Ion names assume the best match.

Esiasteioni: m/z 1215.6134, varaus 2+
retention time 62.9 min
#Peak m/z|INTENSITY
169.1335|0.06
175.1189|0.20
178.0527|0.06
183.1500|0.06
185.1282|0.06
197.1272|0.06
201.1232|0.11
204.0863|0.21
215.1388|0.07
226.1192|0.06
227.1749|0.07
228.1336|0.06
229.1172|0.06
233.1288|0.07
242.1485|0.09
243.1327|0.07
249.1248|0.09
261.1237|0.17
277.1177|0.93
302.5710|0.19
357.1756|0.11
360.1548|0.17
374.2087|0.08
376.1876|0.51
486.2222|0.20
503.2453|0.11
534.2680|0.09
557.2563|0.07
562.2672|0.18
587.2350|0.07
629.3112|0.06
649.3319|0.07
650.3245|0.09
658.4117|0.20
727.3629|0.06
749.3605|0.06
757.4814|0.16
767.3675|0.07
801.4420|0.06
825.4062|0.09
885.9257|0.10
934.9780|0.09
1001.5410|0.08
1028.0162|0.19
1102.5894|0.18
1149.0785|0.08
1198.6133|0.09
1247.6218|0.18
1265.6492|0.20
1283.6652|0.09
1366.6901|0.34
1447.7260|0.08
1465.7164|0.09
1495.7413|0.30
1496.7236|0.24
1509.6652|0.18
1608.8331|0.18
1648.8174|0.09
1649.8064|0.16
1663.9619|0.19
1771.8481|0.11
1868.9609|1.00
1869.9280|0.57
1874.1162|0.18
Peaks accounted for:
- y6, 658.4117
- y7 +V, 757.4814
- y9 +ED, 1001.5410
- y10 +T, 1102.5894
- y11 +Y, 1265.6492
- y12 +T, 1366.6901
- y13 +E, 1495.7413
- y14 +L, 1608.8331
- y16 +PY, 1868.9609
- y16(2+), 934.9780
- y17(2+) +W, 1028.0162
- b2 +FE, 277.1177
- b3 +V, 376.1876
- b4 +W, 562.2672
- y2-17, 201.1232
- a2, 249.1248
- a4, 534.2680
- internal-AL, 185.1282
- internal-LE-28, 215.1388
- internal-EV, 229.1172
- internal-PY-28, 233.1288
- internal-LE, 243.1327
- internal-PY, 261.1237
- internal-PYL, 374.2087
- internal-PYLE, 503.2453
Rank 1: FEVWPYLETYTEDVALE(me)LAK [80%]

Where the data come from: Digestion of the proteins employed trypsin. Acquisition instrument: Q Exactive HF.